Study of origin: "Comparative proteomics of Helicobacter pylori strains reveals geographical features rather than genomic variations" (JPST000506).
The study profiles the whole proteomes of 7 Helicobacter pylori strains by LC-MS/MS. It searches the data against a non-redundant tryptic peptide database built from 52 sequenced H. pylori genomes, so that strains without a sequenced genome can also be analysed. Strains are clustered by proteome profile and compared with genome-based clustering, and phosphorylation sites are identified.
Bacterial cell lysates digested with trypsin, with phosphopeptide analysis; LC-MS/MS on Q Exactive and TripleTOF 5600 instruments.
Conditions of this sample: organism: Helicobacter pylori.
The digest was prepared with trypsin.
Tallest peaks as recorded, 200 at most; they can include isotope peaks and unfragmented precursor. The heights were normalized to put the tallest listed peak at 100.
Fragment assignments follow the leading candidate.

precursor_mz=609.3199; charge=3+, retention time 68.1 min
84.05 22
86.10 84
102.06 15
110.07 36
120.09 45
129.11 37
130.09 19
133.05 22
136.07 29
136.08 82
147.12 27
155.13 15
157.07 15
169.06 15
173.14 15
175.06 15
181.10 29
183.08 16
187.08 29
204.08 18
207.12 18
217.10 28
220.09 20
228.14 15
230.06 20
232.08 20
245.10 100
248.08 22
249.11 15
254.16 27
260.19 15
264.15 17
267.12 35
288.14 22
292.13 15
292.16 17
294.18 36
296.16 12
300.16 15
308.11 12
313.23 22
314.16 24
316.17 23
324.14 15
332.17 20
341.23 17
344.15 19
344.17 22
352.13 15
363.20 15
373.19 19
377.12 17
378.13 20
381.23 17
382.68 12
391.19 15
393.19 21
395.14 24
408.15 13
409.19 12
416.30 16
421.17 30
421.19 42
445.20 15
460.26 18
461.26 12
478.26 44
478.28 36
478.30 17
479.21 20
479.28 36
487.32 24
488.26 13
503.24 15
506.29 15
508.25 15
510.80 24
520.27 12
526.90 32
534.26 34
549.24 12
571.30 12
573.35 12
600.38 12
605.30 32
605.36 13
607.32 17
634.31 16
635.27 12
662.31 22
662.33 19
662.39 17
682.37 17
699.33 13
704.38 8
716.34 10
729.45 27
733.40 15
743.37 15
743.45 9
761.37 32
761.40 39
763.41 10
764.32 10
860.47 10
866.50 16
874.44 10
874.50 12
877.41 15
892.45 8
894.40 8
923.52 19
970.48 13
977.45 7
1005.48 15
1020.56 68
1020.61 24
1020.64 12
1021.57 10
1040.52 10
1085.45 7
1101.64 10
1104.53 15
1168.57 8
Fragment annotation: 147.12 y1; 260.19 y2; 416.30 y4; 487.32 y5; 729.45 y7; 866.50 y8; 923.52 y9; 1020.56 y10; 510.80 y10++; 682.37 y13++; 300.16 b3; 549.24 b10++; 130.09 y1-NH3; 1101.64 y11-H2O; 169.06 b2-H2O; 445.20 b4-H2O; 136.07 immonium Y; 1021.57 y10 iso1
Plausible peptides: {"EGIYPM[Oxidation]VPGHEIAGVIK": "highly likely, 90%"}
PTMs: oxidation on M6 | Elemental formula: C83H132N20O24S | Mass error: -3.6 ppm | Cleavages seen: 10 of 16 | Observed mass: 1824.938 Da | Stretches of unproven order: E1-I3, P5-V7, E11-I12, G14-V15